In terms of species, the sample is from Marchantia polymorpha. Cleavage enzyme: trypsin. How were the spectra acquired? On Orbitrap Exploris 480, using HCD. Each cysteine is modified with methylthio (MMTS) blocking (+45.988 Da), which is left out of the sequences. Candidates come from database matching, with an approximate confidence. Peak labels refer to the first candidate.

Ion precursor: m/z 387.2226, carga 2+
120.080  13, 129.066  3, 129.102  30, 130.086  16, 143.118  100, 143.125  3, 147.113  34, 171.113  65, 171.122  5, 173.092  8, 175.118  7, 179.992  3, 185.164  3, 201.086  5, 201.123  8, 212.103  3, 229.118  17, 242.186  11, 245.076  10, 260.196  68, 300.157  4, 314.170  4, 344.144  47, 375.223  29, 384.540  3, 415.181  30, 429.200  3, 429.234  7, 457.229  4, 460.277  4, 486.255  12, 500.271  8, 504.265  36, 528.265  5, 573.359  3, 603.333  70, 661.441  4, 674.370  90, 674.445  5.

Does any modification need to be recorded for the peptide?
None.

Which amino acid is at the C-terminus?
It is lysine (K).

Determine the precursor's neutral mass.
Using (m/z − 1.00728) × 2, the mass is 772.431 Da.

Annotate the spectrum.
147.113: y1 | 260.196: y2 | 375.223: y3 | 504.265: y4 | 603.333: y5 | 674.370: y6 | 171.113: b2 | 129.102: y1-H2O | 130.086: y1-NH3 | 486.255: y4-H2O | 143.118: a2 | 242.186: a3 | 201.123: VE-CO internal | 229.118: VE internal | 245.076: ED internal | 300.157: AVE internal | 344.144: VED internal | 415.181: AVED internal | 457.229: VEDL internal

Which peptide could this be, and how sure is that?
VAVEDLK (99%)